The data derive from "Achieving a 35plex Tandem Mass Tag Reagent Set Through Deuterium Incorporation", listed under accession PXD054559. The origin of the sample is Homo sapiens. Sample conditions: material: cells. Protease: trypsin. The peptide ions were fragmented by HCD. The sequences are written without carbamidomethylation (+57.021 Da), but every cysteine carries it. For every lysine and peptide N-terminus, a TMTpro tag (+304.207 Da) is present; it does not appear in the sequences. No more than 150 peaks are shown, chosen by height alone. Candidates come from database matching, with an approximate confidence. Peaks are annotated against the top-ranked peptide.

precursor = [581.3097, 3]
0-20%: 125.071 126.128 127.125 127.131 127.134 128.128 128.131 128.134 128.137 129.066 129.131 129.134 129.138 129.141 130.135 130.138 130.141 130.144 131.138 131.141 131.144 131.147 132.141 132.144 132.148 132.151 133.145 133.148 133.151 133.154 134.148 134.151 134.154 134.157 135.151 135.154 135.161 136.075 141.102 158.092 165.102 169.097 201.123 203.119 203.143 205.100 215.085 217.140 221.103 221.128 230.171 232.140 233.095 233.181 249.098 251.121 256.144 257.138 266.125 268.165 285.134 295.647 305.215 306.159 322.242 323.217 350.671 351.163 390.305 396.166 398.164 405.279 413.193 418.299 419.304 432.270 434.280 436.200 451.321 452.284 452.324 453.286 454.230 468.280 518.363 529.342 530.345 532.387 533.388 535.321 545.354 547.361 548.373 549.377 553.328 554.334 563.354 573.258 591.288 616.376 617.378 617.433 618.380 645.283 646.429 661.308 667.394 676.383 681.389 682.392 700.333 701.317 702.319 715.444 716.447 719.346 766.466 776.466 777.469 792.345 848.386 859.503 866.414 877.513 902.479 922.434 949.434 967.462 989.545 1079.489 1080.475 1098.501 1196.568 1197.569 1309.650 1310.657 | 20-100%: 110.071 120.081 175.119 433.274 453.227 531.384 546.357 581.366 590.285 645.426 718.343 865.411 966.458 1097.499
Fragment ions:
175.119,y1
306.159,y2
453.227,y3
590.285,y4
295.647,y4++
718.343,y5
865.411,y6
966.458,y7
1097.499,y8
1196.568,y9
1309.650,y10
433.274,b1
546.357,b2
645.426,b3
776.466,b4
877.513,b5
158.092,y1-NH3
436.200,y3-NH3
573.258,y4-NH3
701.317,y5-NH3
351.163,y5-NH3++
848.386,y6-NH3
949.434,y7-NH3
1079.489,y8-H2O
1080.475,y8-NH3
859.503,b5-H2O
405.279,a1
518.363,a2
617.433,a3
205.100,internal MT-CO
215.085,internal MT-H2O
233.095,internal MT
257.138,internal HF-CO
266.125,internal QH
285.134,internal HF
413.193,internal FQH
110.071,imm(H)
120.081,imm(F)
305.215,whole tag
126.128,reporter ion
127.125,reporter ion
127.131,reporter ion
127.134,reporter ion
128.128,reporter ion
128.131,reporter ion
128.134,reporter ion
128.137,reporter ion
129.131,reporter ion
129.134,reporter ion
129.138,reporter ion
129.141,reporter ion
130.135,reporter ion
130.138,reporter ion
130.141,reporter ion
130.144,reporter ion
131.138,reporter ion
131.141,reporter ion
131.144,reporter ion
131.147,reporter ion
132.141,reporter ion
132.144,reporter ion
132.148,reporter ion
132.151,reporter ion
133.145,reporter ion
133.148,reporter ion
133.151,reporter ion
133.154,reporter ion
134.148,reporter ion
134.151,reporter ion
134.154,reporter ion
134.157,reporter ion
135.151,reporter ion
135.154,reporter ion
135.161,reporter ion
434.280,b1 isotope
454.230,y3 isotope
547.361,b2 isotope
591.288,y4 isotope
646.429,b3 isotope
702.319,y5-NH3 isotope
719.346,y5 isotope
777.469,b4 isotope
866.414,y6 isotope
967.462,y7 isotope
1098.501,y8 isotope
1197.569,y9 isotope
1310.657,y10 isotope
Candidate peptides:
  QLVMTFQHFMR [99%]
Matched intensity: 74%; Bonds covered: 10 of 10; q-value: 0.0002; Measured neutral mass: 1740.907 Da; Stretches of unproven order: none